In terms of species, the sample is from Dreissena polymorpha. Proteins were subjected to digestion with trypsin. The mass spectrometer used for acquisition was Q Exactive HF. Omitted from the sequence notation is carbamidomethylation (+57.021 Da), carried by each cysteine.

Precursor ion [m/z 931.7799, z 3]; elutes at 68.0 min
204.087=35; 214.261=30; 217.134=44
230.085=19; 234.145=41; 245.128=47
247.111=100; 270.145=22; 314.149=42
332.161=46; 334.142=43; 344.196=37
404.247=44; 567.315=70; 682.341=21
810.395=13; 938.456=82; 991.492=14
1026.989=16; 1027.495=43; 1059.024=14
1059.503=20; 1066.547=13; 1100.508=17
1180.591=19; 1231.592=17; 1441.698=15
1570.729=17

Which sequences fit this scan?
1. VM[Oxidation]SPFVAM[Oxidation]TNIENFNKGAQDYGLSK (99%)

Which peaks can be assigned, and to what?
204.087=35 unassigned; 214.261=30 unassigned; 217.134=44 int(PF-CO)
230.085=19 unassigned; 234.145=41 y2; 245.128=47 int(PF)
247.111=100 b2; 270.145=22 b3-CH4SO; 314.149=42 int(SPF-H2O)
332.161=46 int(SPF); 334.142=43 b3; 344.196=37 int(PFV)
404.247=44 y4; 567.315=70 y5; 682.341=21 y6
810.395=13 y7; 938.456=82 y9; 991.492=14 unassigned
1026.989=16 unassigned; 1027.495=43 unassigned; 1059.024=14 unassigned
1059.503=20 unassigned; 1066.547=13 y10; 1100.508=17 unassigned
1180.591=19 y11; 1231.592=17 unassigned; 1441.698=15 y13
1570.729=17 y14

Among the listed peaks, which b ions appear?
b2 and b3.

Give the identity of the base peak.
At m/z 247.111 the ion is b2, which denotes the first 2 residues (VM), charge 1+.

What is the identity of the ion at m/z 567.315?
m/z 567.315 corresponds to y5, i.e. the last 5 residues (YGLSK), charge 1+.

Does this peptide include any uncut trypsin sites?
Total missed: 1 (after K16).